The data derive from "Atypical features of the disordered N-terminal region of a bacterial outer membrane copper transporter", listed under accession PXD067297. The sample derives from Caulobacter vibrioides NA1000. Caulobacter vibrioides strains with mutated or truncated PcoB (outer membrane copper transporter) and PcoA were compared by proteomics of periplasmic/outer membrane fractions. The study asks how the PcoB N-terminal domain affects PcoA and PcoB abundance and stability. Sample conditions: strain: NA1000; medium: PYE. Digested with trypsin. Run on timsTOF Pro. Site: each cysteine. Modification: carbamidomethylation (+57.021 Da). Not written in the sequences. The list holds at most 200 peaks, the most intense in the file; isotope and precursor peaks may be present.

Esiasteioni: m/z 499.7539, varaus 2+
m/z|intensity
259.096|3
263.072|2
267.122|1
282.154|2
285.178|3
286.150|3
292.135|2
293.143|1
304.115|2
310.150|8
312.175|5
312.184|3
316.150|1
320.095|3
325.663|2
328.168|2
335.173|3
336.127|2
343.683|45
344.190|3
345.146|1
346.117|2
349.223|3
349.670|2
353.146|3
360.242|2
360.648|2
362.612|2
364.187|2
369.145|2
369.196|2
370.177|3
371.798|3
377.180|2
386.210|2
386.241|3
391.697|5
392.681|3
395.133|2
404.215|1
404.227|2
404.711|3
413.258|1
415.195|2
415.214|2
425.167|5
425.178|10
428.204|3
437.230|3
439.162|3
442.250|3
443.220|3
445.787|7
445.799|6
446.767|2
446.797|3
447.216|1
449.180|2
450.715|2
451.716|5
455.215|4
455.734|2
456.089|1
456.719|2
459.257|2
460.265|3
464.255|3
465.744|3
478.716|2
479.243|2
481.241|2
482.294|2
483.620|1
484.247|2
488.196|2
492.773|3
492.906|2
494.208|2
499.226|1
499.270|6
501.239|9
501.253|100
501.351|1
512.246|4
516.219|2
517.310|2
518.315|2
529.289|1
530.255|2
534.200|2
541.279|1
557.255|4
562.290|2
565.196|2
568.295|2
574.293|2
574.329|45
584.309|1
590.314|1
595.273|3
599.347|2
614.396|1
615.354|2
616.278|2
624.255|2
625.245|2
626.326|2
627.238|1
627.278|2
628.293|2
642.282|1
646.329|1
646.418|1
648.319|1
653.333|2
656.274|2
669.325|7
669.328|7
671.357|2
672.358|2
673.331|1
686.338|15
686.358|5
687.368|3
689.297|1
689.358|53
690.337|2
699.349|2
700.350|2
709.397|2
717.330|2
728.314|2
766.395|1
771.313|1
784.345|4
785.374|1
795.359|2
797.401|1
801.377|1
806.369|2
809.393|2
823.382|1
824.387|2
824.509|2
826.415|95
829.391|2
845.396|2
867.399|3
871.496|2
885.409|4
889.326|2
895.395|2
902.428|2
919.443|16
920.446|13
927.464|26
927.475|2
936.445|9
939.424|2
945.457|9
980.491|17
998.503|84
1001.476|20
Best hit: ATHDGLTQR, 0.99
Modified residues: none; Monoisotopic mass: 997.4941 Da; Share of listed intensity explained: 37%; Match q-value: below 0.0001; From protein: Metal-dependent hydrolase (CCNA_01897, A0A0H3C7N9); Residues: 115-123; Protein's organism: Caulobacter vibrioides; Neutral mass: 997.493 Da; Order not shown by the fragments: T7-Q8
Fragment annotation:
m/z 404.227: y3+
m/z 517.310: y4+
m/z 574.329: y5+
m/z 689.358: y6+
m/z 826.415: y7+
m/z 927.464: y8+
m/z 310.150: b3+
m/z 425.178: b4+
m/z 824.387: b8+
m/z 286.150: y2-NH3+
m/z 386.210: y3-H2O+
m/z 809.393: y7-NH3+
m/z 404.711: y7-H2O++
m/z 806.369: b8-H2O+
m/z 282.154: a3+
m/z 998.503: precursor+